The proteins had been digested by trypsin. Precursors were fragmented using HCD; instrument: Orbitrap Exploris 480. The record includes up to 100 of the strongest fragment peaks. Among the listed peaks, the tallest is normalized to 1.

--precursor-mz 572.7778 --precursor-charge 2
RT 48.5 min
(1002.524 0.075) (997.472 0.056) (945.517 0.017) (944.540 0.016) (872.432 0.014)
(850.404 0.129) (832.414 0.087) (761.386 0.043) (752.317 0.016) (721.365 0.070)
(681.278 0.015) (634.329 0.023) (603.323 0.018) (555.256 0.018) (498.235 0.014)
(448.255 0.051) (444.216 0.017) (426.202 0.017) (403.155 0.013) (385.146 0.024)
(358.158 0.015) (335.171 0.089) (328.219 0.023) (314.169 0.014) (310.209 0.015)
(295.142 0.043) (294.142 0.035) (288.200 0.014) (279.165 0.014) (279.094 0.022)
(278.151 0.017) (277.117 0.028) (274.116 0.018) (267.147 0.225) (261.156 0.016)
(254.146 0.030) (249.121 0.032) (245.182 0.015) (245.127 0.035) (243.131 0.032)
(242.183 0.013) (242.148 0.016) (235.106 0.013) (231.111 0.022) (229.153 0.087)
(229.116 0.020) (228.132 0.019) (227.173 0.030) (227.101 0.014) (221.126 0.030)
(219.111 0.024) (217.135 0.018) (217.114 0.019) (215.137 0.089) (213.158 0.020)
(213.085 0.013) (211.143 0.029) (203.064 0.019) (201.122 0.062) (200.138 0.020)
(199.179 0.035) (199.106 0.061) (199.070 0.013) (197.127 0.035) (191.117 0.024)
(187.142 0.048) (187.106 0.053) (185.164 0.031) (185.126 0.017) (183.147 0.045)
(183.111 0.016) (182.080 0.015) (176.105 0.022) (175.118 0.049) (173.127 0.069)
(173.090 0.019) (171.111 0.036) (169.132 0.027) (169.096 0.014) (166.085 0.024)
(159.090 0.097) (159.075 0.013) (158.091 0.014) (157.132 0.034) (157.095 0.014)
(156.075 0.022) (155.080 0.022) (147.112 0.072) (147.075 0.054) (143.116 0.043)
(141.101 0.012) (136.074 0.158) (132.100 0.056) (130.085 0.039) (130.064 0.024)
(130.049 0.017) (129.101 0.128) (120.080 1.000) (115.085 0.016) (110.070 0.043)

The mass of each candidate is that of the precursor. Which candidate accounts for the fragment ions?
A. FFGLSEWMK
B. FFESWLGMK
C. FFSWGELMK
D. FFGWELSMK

B

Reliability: 0.99
Ion assignments: imm. F = 120.080 | y1-H2O+ = 129.101 | y1-NH3+ = 130.085 | internal LG-CO = 143.116 | y1+ = 147.112 | imm. W = 159.090 | internal LG = 171.111 | internal FE-CO = 249.121 | a2+ = 267.147 | internal SW = 274.116 | internal FE = 277.117 | y2+ = 278.151 | b2+ = 295.142 | y3+ = 335.171 | internal ESW-H2O = 385.146 | internal ESW = 403.155 | y4+ = 448.255 | y5+ = 634.329 | y6+ = 721.365 | y7+ = 850.404 | y8+ = 997.472